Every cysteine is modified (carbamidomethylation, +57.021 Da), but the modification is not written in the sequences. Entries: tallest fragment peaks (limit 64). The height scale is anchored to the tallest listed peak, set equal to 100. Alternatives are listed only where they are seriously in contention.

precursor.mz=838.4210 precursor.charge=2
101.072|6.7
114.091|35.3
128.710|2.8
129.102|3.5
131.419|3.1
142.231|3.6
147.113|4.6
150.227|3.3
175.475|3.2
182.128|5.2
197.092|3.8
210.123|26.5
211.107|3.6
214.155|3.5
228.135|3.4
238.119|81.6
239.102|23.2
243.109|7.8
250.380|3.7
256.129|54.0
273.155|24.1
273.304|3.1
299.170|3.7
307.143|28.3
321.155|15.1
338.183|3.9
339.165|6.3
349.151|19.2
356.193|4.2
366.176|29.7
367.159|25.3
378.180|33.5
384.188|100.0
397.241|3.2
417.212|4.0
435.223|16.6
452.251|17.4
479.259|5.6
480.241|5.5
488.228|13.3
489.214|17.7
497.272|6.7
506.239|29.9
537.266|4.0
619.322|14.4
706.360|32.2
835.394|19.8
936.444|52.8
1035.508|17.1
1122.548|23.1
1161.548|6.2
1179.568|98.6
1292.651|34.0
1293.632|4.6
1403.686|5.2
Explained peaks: nothing assigned
Peptide call: unknown
Neutral mass: 1674.827 Da

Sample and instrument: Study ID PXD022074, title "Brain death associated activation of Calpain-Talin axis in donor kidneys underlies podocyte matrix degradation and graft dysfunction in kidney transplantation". The sample was prepared from Homo sapiens. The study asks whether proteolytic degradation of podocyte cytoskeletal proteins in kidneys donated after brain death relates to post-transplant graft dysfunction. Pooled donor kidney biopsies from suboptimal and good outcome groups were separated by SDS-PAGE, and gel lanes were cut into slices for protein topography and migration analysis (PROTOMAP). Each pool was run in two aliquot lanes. The protein sample was treated with trypsin for digestion. Instrument of acquisition: Q Exactive HF.